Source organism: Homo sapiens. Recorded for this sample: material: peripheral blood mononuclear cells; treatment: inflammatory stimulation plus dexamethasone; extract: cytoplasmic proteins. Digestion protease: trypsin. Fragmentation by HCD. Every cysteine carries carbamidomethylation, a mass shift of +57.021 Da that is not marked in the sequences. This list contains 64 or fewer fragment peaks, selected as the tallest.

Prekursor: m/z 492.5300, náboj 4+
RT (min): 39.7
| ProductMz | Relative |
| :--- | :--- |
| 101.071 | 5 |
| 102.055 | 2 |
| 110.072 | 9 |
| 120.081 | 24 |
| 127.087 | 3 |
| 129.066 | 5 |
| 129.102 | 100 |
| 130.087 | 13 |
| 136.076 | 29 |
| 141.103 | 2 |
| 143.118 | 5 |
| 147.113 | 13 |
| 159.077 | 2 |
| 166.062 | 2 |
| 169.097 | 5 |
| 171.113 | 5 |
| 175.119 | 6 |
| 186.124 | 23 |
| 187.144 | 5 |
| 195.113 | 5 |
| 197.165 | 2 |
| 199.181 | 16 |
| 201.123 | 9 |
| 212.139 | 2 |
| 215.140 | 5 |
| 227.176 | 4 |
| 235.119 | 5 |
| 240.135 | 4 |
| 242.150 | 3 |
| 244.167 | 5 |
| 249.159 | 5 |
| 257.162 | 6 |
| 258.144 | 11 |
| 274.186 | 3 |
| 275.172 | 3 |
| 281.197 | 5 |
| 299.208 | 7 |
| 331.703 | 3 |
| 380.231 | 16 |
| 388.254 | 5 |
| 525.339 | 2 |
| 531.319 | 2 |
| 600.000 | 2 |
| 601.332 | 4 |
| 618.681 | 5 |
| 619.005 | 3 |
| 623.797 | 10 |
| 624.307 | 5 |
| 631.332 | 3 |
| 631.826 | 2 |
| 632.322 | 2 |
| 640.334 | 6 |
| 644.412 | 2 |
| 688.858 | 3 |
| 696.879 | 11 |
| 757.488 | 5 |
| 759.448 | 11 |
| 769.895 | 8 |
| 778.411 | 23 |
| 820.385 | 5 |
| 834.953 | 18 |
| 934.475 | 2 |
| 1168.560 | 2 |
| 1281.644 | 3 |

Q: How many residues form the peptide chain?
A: The peptide has 16 residues.

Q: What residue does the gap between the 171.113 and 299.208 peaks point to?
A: The spacing of 128.095 matches lysine (K), whose residue mass is 128.095.

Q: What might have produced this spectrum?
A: LGKLYLEREEYGKLQK (99%)

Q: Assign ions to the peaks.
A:
- immonium Q, 101.071
- immonium E, 102.055
- y1-H2O, 129.102
- y1-NH3, 130.087
- immonium Y, 136.076
- b3-H2O(2+), 141.103
- a2, 143.118
- y1, 147.113
- b2, 171.113
- y2-H2O, 257.162
- y2-NH3, 258.144
- y2, 275.172
- b3-H2O, 281.197
- b3, 299.208
- y3, 388.254
- y15(3+), 618.681
- y10-H2O(2+), 631.332
- y10-NH3(2+), 631.826
- y10-NH3(2+) M+1, 632.322
- y10(2+), 640.334
- y11(2+), 696.879
- y12-NH3(2+), 769.895
- y12(2+), 778.411
- y13(2+), 834.953

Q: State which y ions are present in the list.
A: y1, y2, y3, y10, y11, y12, y13 and y15.

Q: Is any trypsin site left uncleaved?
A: Total missed: 3 (after K3, R8 and K13).

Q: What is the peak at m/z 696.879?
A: m/z 696.879: y11(2+), the last 11 residues (LEREEYGKLQK), charge 2+.